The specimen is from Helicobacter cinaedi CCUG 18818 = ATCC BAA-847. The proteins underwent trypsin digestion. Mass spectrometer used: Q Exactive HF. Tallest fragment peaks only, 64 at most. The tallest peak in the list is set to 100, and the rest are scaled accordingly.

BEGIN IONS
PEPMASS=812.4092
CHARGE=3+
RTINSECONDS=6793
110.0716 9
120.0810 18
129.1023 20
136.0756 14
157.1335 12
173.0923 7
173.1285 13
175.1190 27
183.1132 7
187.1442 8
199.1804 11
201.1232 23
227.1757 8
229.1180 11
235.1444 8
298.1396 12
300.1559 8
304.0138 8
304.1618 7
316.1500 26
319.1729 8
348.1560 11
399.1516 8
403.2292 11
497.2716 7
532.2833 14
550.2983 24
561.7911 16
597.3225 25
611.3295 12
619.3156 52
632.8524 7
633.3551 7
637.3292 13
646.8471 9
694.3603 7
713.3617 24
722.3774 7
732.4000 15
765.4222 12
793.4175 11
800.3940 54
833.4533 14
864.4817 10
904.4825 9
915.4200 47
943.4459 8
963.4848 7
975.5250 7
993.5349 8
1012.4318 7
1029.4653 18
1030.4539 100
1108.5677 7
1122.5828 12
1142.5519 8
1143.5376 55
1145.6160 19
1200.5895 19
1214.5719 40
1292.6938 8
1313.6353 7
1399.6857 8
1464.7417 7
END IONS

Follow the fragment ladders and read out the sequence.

The precursor at m/z 812.4092 with charge 3+ has a neutral mass of 2434.206 Da.

y ladder, starting at 19.018 for water plus a proton, read from the C-terminus:
y1 175.1190: +156.1012 = R
y2 304.1618: +129.0428 = E
y3 403.2292: +99.0674 = V
y4 550.2983: +147.0691 = F
y5 713.3617: +163.0634 = Y
y6 800.3940: +87.0323 = S
y7 915.4200: +115.0260 = D
y8 1030.4539: +115.0339 = possibly D
y9 1143.5376: +113.0837 = L/I
y10 1214.5719: +71.0343 = A
y11 1313.6353: +99.0634 = V
What is left from the last y ion to MH+: 1121.58 = residues left unassigned

Series: b; read from: N-terminus; start: a proton (1.007):
b2 201.1232: +200.1159 = possibly L/I + S, or T + V
b3 316.1500: +115.0268 = D
b(n) 637.3292: +321.1792 = residues left unassigned
b(n) 765.4222: +128.0930 = K
b(n) 993.5349: +228.1127 = possibly D + L/I, or E + V, or M + P
b(n) 1122.5828: +129.0479 = E
b(n) 1292.6938: +170.1110 = possibly A + V, or G + L/I

Together the steps give [200.1159 Da]D[321.1792 Da]K[228.1127 Da]EVAL[115.0339 Da]DSYFVER, with each open stretch written as its mass. L stands for leucine or isoleucine, which have the same mass.

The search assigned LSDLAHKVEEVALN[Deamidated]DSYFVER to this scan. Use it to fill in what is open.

200.1159 Da is LS, whose residues add up to 200.116.
321.1792 Da is LAH, whose residues add up to 321.180.
228.1127 Da is VE, whose residues add up to 228.111.
115.0339 Da is N[Deamidated], whose residues add up to 115.027.
Whole peptide: calculated 2434.202 Da, measured 2434.206.

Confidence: firm
Fragment matches: 175.1190 = y1, 304.1618 = y2, 403.2292 = y3, 550.2983 = y4, 713.3617 = y5, 800.3940 = y6, 915.4200 = y7, 1030.4539 = y8, 1143.5376 = y9, 1214.5719 = y10, 1313.6353 = y11, 201.1232 = b2, 316.1500 = b3, 637.3292 = b6, 319.1729 = b6^2+, 765.4222 = b7, 993.5349 = b9, 497.2716 = b9^2+, 1122.5828 = b10, 561.7911 = b10^2+, 611.3295 = b11^2+, 1292.6938 = b12, 646.8471 = b12^2+, 532.2833 = y4-H2O, 1012.4318 = y8-H2O, 183.1132 = b2-H2O, 298.1396 = b3-H2O, 619.3156 = b6-H2O, 975.5250 = b9-H2O, 173.1285 = a2, 229.1180 = internal DL, 300.1559 = internal DLA, 110.0716 = imm. H, 120.0810 = imm. F, 136.0756 = imm. Y